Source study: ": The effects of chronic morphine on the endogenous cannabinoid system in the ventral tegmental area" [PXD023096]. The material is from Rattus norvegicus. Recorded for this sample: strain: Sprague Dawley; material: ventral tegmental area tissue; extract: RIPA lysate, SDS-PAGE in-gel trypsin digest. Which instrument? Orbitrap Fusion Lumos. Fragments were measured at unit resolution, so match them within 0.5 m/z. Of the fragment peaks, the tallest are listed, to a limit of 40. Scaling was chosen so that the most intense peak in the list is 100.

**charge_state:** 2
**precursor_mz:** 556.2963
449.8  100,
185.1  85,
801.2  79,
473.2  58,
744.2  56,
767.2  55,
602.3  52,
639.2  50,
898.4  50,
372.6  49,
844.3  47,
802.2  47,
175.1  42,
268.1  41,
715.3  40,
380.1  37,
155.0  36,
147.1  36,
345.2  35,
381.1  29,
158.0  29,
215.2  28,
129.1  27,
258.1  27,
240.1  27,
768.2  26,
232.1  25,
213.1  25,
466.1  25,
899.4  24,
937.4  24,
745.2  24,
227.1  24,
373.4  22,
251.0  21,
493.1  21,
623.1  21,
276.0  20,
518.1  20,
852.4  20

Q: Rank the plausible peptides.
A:
1. (-17.03)-QRELEQLGR: confident, 99%

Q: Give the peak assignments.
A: y4 473.2, b6 767.2, y5 602.3, b5 639.2, y7 844.3, y1 175.1, b2 268.1, y6 715.3, b3-17 380.1, y3 345.2, y1-17 158.0, a2 240.1, b6 isotope 768.2, y2 232.1, b8 937.4, b2-17 251.0, a7 852.4

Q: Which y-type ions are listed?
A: y1, y2, y3, y4, y5, y6 and y7.

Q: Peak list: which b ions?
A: b2, b5, b6 and b8.